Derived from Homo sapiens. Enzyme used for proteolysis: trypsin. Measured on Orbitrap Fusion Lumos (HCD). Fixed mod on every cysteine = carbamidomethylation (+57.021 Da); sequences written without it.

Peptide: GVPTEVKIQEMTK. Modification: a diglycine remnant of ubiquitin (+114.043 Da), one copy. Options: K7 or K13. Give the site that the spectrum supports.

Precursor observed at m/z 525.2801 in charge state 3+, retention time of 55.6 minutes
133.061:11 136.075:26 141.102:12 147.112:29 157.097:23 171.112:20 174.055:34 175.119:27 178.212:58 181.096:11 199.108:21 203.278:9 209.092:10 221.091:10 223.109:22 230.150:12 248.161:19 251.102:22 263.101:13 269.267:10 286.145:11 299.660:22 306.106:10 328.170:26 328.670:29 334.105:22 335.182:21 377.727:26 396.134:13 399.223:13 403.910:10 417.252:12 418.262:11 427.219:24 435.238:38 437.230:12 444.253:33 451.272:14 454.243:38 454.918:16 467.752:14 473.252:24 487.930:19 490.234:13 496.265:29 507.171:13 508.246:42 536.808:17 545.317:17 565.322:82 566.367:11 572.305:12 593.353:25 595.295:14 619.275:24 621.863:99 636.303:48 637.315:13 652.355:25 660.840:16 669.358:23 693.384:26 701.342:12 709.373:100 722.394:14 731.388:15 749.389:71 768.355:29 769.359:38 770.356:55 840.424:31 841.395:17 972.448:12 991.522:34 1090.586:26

For y4 at 508.246, y5 at 636.303 and y6 at 749.389, K7 gives a match and placement on K13 gives none. The modification is assigned to K7: GVPTEVK(+114.04)IQEMTK.

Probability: 99%
Ion assignments:
709.373,y11++
749.389,y6
636.303,y5
508.246,y4
991.522,y7
496.265,y7++
147.112,y1
1090.586,y8
473.252,y11+++
427.219,internal-VPTE
619.275,y5-NH3
669.358,internal-PTEVK(+114.04)
157.097,b2
248.161,y2
660.840,y10++
731.388,y6-H2O
490.234,y4-H2O
572.305,internal-TEVK(+114.04)
230.150,y2-H2O
181.096,y3-H2O++